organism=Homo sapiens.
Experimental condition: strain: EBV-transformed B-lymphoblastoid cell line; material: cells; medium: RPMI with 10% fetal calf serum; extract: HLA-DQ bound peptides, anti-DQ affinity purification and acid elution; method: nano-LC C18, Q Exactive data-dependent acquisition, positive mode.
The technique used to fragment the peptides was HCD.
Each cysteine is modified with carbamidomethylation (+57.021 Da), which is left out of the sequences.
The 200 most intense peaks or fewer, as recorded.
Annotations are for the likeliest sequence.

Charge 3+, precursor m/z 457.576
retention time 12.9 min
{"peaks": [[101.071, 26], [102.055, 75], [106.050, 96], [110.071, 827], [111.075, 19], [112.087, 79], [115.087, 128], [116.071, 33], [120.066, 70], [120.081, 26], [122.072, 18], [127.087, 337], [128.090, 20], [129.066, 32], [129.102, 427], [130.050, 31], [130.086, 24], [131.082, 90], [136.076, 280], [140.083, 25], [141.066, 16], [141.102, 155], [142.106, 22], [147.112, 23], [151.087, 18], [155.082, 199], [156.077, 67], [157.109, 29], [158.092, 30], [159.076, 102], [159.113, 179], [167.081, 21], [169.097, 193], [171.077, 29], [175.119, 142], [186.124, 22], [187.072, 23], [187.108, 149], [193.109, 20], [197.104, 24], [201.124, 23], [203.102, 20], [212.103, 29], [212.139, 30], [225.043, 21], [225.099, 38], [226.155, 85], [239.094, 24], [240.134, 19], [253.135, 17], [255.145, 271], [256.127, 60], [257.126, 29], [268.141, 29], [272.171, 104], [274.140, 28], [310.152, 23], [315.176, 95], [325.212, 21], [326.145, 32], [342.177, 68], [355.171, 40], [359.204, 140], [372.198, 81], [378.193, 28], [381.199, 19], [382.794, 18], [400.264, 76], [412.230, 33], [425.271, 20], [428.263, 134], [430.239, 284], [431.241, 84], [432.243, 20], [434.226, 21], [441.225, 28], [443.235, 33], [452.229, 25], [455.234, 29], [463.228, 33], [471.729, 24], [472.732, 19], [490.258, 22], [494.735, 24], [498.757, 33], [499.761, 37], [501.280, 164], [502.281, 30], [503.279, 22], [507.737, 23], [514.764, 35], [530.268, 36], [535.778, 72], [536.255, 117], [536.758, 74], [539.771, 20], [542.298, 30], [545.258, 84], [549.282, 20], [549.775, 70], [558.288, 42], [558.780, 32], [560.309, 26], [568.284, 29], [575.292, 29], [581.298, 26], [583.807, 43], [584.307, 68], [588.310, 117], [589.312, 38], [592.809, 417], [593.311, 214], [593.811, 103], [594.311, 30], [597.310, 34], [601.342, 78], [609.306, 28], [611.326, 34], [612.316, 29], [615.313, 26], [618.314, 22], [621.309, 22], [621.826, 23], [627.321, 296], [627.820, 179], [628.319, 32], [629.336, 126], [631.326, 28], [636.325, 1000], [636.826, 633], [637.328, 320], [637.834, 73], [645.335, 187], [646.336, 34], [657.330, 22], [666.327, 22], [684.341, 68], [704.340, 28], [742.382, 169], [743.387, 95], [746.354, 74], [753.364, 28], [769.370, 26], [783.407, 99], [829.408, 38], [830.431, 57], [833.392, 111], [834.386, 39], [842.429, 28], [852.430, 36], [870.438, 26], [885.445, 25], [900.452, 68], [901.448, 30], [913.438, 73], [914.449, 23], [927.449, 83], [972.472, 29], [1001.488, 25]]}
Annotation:
- 175.119: y1+
- 272.171: y2+
- 359.204: y3+
- 430.239: y4+
- 501.280: y5+
- 588.310: y6+
- 645.335: y7+
- 742.382: y8+
- 829.408: y9+
- 900.452: y10+
- 592.809: y13++
- 636.325: y14++
- 187.108: b2+
- 542.298: b6+
- 629.336: b7+
- 315.176: b7++
- 783.407: b9+
- 870.438: b10+
- 157.109: y1-H2O+
- 158.092: y1-NH3+
- 255.145: y2-NH3+
- 342.177: y3-NH3+
- 412.230: y4-H2O+
- 627.321: y7-H2O+
- 583.807: y13-H2O++
- 169.097: b2-H2O+
- 611.326: b7-H2O+
- 612.316: b7-NH3+
- 852.430: b10-H2O+
- 159.113: a2+
- 601.342: a7+
- 101.071: int GA-CO
- 127.087: int PG-CO
- 129.066: int GA
- 131.082: int AS-CO
- 141.066: int AS-H2O
- 155.082: int PG
- 159.076: int AS
- 256.127: int ASP
- 372.198: int SGAR
- 112.087: imm(R-NH3)
- 128.090: int PG-CO 13C
- 431.241: y4+ 13C
- 432.243: y4+ 13C2
- 502.281: y5+ 13C
- 589.312: y6+ 13C
- 593.311: y13++ 13C
- 593.811: y13++ 13C2
- 594.311: y13++ 13C3
- 628.319: y7-H2O+ 13C
- 636.826: y14++ 13C
- 637.328: y14++ 13C2
- 637.834: y14++ 13C3
- 646.336: y7+ 13C
- 743.387: y8+ 13C
- 901.448: y10+ 13C
Peptide call: VSGARASPGSAASPR (99%)
Calculated monoisotopic mass: 1369.7062 Da; Intensity explained: 57%; Protein match: Tumor necrosis factor ligand superfamily member 9 (TNFSF9, P41273); Residues: 55-69; Protein's organism: Homo sapiens; Precursor neutral mass: 1369.706 Da; Residues the ladder does not order: G3-R5